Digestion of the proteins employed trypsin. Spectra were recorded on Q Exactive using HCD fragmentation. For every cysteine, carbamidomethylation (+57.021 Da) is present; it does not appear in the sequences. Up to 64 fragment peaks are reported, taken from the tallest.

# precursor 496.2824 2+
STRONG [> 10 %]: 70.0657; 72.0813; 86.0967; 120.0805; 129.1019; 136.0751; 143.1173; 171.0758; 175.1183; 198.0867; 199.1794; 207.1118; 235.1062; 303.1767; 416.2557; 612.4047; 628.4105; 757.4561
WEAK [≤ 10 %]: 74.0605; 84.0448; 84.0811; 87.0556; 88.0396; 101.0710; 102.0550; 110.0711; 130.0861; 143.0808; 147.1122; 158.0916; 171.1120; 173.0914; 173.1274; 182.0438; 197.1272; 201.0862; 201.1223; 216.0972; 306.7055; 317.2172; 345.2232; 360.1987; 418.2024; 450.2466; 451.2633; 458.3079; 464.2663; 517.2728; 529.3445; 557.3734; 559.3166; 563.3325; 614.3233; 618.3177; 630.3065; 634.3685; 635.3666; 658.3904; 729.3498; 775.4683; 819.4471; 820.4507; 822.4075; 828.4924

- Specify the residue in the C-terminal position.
  Arginine, symbol R.

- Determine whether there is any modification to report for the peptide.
  Nope.

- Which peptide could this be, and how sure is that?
  YAEAVLAVR
Certainty: 0.99

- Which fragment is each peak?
  86.0967 -> imm(L/I), 136.0751 -> imm(Y), 72.0813 -> imm(V), 143.1173 -> internal AV-CO, 207.1118 -> a2, 757.4561 -> y7, 175.1183 -> y1, 235.1062 -> b2, 628.4105 -> y6, 171.1120 -> internal AV, 102.0550 -> imm(E), 458.3079 -> y4, 201.0862 -> internal AE, 828.4924 -> y8, 84.0448 -> imm(E-H2O), 173.0914 -> internal AE-CO, 557.3734 -> y5, 158.0916 -> y1-NH3, 345.2232 -> y3

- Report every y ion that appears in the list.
  y1, y3, y4, y5, y6, y7 and y8.